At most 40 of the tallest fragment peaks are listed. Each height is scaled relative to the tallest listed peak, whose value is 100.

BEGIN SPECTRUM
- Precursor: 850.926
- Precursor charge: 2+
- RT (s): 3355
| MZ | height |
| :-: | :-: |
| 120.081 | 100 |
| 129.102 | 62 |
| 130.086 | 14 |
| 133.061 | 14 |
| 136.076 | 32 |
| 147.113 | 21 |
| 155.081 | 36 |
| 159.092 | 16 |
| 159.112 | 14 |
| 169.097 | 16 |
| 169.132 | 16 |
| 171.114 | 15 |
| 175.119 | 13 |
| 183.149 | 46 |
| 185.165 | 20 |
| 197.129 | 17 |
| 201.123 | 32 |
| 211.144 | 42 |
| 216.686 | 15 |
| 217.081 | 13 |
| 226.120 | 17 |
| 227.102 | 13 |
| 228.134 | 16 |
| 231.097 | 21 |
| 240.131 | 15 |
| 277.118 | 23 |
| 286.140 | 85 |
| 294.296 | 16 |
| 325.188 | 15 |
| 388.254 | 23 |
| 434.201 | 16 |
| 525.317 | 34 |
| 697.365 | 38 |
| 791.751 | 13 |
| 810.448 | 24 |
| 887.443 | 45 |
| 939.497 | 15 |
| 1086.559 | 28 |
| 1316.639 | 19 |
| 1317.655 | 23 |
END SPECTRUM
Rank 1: GDLVTEFEIGDHAGIK
Match probability: 98%
PTMs: none; Calculated monoisotopic mass: 1699.8417 Da; Bonds covered: 9 of 15; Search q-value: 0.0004; Observed mass: 1699.837 Da; Order not fixed by the main ion series: G1-L3, T5-E6, G10-D11, A13-I15
Matched peaks: imm. F 120.081, b3 286.140, y1-H2O 129.102, y7 697.365, y5 525.317, y10 1086.559, y8 810.448, y4 388.254, y1 147.113, y12 1316.639, y9 939.497, y1-NH3 130.086

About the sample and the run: Experimental condition: material: conidial surface peptides (trypsin shaving); medium: potato dextrose agar. Digested with trypsin. Acquisition instrument: Q Exactive HF.